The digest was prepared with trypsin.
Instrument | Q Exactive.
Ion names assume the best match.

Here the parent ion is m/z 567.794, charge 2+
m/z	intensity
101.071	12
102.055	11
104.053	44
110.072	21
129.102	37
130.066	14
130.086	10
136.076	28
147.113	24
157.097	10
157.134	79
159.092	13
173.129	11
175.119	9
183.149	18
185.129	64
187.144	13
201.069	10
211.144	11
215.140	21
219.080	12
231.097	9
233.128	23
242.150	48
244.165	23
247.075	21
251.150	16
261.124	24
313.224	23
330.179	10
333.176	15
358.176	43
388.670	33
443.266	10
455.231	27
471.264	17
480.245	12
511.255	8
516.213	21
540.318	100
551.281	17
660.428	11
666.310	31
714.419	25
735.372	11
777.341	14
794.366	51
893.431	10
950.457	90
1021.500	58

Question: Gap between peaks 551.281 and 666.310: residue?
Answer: The gap is 115.029, which matches aspartate (D), residue mass 115.027.

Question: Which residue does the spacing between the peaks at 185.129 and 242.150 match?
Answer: Subtraction gives 57.021, which matches the residue mass of glycine (G) (57.021).

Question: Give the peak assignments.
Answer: Imm-Q (101.071) | y1-H2O (129.102) | y1-NH3 (130.086) | y1 (147.113) | internal GV (157.097) | a2 (157.134) | b2 (185.129) | b3 (242.150) | y3 (333.176) | y4 (480.245) | y10(2+) (511.255) | y5 (551.281) | y6 (666.310) | y7-NH3 (777.341) | y7 (794.366) | y8 (893.431) | y9 (950.457) | y10 (1021.500)

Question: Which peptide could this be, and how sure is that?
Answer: IAGVQDAFADK - 99%

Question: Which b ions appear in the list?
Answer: b2 and b3.

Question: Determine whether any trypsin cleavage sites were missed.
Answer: There are none.